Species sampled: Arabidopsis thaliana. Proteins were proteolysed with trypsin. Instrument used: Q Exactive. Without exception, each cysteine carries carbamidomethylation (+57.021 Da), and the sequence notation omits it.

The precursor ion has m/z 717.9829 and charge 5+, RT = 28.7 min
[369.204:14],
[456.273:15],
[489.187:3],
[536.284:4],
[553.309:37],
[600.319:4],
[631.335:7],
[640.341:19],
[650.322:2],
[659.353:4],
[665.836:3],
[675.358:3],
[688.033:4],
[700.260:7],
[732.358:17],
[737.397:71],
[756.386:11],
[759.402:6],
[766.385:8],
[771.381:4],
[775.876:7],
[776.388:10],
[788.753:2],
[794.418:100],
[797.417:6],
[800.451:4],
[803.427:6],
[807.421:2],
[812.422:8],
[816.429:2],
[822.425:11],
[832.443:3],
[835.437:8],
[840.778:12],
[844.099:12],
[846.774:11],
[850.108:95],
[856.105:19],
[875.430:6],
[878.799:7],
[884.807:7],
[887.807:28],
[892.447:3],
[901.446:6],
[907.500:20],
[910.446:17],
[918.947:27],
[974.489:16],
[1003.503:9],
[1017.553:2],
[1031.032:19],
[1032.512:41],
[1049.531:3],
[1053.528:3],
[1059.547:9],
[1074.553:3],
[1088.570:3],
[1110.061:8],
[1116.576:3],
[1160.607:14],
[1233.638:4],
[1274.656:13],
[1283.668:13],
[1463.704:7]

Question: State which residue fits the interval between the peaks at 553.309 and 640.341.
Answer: Peak-to-peak difference 87.032; matches serine (S), residue mass 87.032.

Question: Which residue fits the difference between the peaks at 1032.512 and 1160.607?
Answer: The residue mass of lysine (K) is 128.095, which matches the gap of 128.095.

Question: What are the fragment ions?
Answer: 553.309 (y5), 640.341 (y6 +S), 737.397 (y7 +P), 369.204 (y7 2+), 794.418 (y8 +G), 907.500 (y9 +I), 1032.512 (b9), 1160.607 (b10 +K), 631.335 (b11 2+ +T), 1463.704 (b13 +SD), 732.358 (b13 2+), 775.876 (b14 2+ +S), 910.446 (b17 2+ +PTA), 974.489 (b18 2+ +K), 1031.032 (b19 2+ +I), 1074.553 (b20 2+ +S), 803.427 (b22 3+ +FL), 822.425 (b23 3+ +G), 1283.668 (b24 2+ +T), 856.105 (b24 3+), 536.284 (y5-NH3), 665.836 (b12-H2O 2+), 901.446 (b17-H2O 2+), 1274.656 (b24-H2O 2+)

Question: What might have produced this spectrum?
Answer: AGDQIRDYIKTSDSPTAKISFLGTLIGPSPPSPR
ID confidence: 99%
Alternative assignments: none in contention